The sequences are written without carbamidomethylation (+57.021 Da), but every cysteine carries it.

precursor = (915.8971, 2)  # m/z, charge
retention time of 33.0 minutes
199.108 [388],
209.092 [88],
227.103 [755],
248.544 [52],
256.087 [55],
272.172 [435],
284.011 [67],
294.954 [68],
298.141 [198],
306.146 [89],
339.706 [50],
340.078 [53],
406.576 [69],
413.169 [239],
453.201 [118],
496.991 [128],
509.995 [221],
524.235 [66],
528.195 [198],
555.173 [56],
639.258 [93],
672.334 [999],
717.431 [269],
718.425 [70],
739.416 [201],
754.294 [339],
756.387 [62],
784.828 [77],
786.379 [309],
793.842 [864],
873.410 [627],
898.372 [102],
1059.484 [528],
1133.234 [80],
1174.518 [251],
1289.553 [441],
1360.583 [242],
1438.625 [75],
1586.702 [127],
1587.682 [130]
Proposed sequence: [Acetyl]-TTPEADDWSNPSSEPR
Assignment confidence: 99%
Modifications: acetylation on the N-terminus; Formula: C76H111N21O32; Theoretical neutral mass: 1829.7704 Da; Error: +5.0 ppm; Bonds covered: 9 of 15; Source protein: [Pyruvate dehydrogenase (acetyl-transferring)] kinase isozyme 3, mitochondrial (PDK3, Q15120); Residues: 382-397; Protein's organism: Homo sapiens; Residues the ladder does not order: T1-T2, P3-E4, P11-E14, P15-R16
Identified fragments: y6 at 672.334; y14 2+ at 793.842; b2-H2O at 227.103; y8 at 873.410; y9 at 1059.484; y11 at 1289.553; y2 at 272.172; int TP at 199.108; b7-H2O at 754.294; y7 at 786.379; y10 at 1174.518; y12 at 1360.583; int PEAD at 413.169; int PEA at 298.141; int PEADD at 528.195; b4-H2O at 453.201; b6-H2O at 639.258; y14-H2O 2+ at 784.828; b5-H2O at 524.235

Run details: Material from Homo sapiens was analysed. Enzyme used for proteolysis: trypsin. Tandem mass spectra were obtained by HCD.